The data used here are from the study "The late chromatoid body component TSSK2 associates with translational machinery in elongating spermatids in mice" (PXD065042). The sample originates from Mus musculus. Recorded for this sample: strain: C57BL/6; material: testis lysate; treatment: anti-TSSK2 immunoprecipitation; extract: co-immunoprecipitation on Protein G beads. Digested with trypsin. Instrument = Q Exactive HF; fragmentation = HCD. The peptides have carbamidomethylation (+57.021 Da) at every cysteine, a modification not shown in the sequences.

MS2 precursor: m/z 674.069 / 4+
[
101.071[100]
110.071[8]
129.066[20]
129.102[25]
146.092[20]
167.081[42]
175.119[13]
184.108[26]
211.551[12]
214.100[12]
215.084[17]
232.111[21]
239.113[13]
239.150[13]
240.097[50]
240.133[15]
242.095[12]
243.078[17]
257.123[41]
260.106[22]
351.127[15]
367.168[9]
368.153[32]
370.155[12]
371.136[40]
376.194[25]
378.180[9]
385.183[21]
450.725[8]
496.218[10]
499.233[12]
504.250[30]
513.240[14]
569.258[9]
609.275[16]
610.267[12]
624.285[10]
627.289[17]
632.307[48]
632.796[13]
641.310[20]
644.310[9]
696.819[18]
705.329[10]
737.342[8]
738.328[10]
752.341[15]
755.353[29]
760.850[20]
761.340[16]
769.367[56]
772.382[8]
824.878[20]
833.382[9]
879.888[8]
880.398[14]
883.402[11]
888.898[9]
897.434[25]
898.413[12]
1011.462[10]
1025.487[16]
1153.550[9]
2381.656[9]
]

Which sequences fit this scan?
#1 QMQKQQQQQQQQQQQHQQSNR (firm)

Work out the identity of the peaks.
101.071 -> a1; 769.367 -> y6; 632.307 -> y5; 257.123 -> y6^3; 371.136 -> b3-NH3; 504.250 -> y4; 755.353 -> b6-NH3; 897.434 -> y7; 376.194 -> y3; 260.106 -> b2; 232.111 -> a2; 385.183 -> y6^2; 641.310 -> y10^2; 760.850 -> y12-NH3^2; 824.878 -> y13-NH3^2; 696.819 -> y11-NH3^2; 627.289 -> b5-NH3; 243.078 -> b2-NH3; 1025.487 -> y8; 752.341 -> y6-NH3; 513.240 -> y8^2; 880.398 -> y7-NH3; 175.119 -> y1; 632.796 -> y10-NH3^2; 499.233 -> b4-NH3; 242.095 -> b2-H2O; 370.155 -> b3-H2O; 883.402 -> b7-NH3; 1011.462 -> b8-NH3; 705.329 -> y11^2; 1153.550 -> y9; 378.180 -> b6-NH3^2; 644.310 -> b5; 888.898 -> y14-NH3^2; 833.382 -> y13^2; 772.382 -> b6; 110.071 -> immonium H; 450.725 -> b7^2

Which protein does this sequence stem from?
GRB10-interacting GYF protein 2 (Gigyf2, Q6Y7W8), residues 1014 to 1034.

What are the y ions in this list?
y1, y3, y4, y5, y6, y7, y8, y9, y10, y11 and y13.

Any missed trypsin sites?
1, after K4.

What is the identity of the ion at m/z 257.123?
mz=257.123; ion=y6^3; description=the last 6 residues (HQQSNR), charge 3+